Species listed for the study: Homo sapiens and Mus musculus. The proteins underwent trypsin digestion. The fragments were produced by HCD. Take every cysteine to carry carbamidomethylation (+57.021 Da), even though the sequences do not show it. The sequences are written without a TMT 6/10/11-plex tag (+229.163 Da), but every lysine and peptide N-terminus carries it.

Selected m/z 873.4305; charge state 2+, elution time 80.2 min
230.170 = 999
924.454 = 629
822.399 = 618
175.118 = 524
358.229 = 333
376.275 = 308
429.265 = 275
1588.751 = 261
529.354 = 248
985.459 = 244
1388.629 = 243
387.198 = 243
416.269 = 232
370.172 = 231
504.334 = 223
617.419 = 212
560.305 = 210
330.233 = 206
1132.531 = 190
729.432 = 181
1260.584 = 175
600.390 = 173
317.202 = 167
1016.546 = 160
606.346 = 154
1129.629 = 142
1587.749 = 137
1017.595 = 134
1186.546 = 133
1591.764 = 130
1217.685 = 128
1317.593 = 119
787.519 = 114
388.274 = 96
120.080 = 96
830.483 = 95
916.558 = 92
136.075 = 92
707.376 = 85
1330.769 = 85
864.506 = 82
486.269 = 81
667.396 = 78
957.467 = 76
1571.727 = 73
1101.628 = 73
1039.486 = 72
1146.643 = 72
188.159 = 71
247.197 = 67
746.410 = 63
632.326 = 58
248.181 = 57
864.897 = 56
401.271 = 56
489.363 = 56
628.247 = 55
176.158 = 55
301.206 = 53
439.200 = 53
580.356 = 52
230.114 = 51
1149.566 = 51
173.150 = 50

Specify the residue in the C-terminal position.
Arginine, R.

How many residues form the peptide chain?
Number of residues: 12.

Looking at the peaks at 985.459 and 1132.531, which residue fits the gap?
Spacing 147.072 -> phenylalanine (F), residue mass 147.068.

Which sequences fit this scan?
QAMFDYFQVPDR, secure

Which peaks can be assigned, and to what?
120.080 → F immonium
136.075 → Y immonium
175.118 → y1
230.170 → tag ion
330.233 → a1
358.229 → b1
370.172 → y3-NH3
387.198 → y3
401.271 → a2
429.265 → b2
439.200 → internal YFQ
486.269 → y4
560.305 → b3
707.376 → b4
822.399 → b5
924.454 → y7
957.467 → a6
985.459 → b6
1039.486 → y8
1132.531 → b7
1186.546 → y9
1260.584 → b8
1317.593 → y10
1388.629 → y11
1571.727 → b11

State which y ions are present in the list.
y1, y3, y4, y7, y8, y9, y10 and y11.

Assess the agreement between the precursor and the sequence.
The error is +1.1 ppm relative to the theoretical m/z of 873.4296.